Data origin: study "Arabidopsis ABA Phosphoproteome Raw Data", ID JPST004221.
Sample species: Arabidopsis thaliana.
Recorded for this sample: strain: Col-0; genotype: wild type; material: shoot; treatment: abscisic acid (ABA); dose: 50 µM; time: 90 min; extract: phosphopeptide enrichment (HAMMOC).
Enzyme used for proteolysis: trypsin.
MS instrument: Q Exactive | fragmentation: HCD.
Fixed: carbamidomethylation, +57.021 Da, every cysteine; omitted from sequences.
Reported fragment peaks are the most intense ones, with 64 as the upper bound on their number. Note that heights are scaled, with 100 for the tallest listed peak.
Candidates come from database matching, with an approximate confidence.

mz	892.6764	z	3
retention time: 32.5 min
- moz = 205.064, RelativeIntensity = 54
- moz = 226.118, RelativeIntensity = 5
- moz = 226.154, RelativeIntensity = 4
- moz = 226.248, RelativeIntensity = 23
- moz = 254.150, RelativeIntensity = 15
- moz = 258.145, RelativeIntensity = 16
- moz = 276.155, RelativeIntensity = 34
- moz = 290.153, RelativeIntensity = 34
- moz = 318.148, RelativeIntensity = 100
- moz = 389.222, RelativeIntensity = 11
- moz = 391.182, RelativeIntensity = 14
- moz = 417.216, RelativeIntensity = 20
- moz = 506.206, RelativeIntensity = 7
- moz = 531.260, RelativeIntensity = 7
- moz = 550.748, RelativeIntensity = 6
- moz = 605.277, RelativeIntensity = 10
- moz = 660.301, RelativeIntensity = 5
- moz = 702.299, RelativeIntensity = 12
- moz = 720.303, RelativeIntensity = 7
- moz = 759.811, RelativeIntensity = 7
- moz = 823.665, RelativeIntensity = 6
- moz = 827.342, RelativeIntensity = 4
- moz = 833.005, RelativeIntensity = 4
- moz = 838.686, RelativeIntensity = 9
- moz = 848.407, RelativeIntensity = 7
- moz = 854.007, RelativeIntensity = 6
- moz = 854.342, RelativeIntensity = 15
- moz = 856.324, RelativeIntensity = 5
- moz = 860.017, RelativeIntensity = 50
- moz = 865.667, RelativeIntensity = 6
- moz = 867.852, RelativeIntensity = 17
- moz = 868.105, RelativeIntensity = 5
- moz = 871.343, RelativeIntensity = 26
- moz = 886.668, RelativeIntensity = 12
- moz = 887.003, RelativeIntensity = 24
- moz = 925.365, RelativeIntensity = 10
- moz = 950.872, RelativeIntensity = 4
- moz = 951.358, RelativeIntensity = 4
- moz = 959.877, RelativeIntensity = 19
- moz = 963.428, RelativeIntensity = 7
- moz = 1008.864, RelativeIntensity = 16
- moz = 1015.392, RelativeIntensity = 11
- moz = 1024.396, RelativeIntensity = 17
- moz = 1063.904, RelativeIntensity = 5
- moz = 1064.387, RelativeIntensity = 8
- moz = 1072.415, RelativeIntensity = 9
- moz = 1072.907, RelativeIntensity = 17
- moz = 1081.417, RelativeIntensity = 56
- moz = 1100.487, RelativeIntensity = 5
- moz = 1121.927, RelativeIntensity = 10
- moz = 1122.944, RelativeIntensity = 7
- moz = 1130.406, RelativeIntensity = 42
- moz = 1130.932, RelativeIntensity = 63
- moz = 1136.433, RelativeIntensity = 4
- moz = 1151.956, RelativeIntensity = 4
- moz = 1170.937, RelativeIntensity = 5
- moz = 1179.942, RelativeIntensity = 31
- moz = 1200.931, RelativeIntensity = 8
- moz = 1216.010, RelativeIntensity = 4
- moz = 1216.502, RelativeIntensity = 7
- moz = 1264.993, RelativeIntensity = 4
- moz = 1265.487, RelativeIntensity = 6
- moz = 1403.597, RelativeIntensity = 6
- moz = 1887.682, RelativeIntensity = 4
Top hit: M(+15.99)GLVNES(+79.97)DSEDSSEHDKDVDDEK
Conf.: 99%
Other candidates: none
Modified residues: oxidation on M1 and phosphorylation on S7
Elemental formula: C101H159N28O53PS
Explained intensity: 77%
Cleavages seen: 18 of 22
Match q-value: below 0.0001
Measured neutral mass: 2675.007 Da
Stretches of unproven order: S9-E10, S12-E14, E22-K23
Peak annotations: b(2) 205.064; b(3)-CH4SO 254.150; y(2)-H2O 258.145; y(2) 276.155; a(3) 290.153; b(3) 318.148; a(4) 389.222; y(3) 391.182; b(4) 417.216; y(4) 506.206; b(5) 531.260; y(9)^2 550.748; y(5) 605.277; b(6) 660.301; y(12)^2 702.299; y(6) 720.303; y(13)^2 759.811; y(7) 848.407; parent-H3PO4^3 860.017; y(15)^2 867.852; parent-CH4SO^3 871.343; parent-H2O^3 886.668; parent-NH3^3 887.003; y(16)^2 925.365; y(17)-H3PO4^2 959.877; y(8) 963.428; y(17)^2 1008.864; y(18)-H3PO4^2 1024.396; y(18)-H2O^2 1064.387; y(19)-H3PO4^2 1081.417; y(9) 1100.487; y(19)^2 1130.406; b(21)-H3PO4^2 1151.956; y(20)-H2O^2 1170.937; y(20)^2 1179.942; b(21)^2 1200.931; y(22)-H3PO4^2 1216.010; y(22)-H3PO4^2 isotope 1216.502; y(22)^2 1264.993; y(22)^2 isotope 1265.487; y(12) 1403.597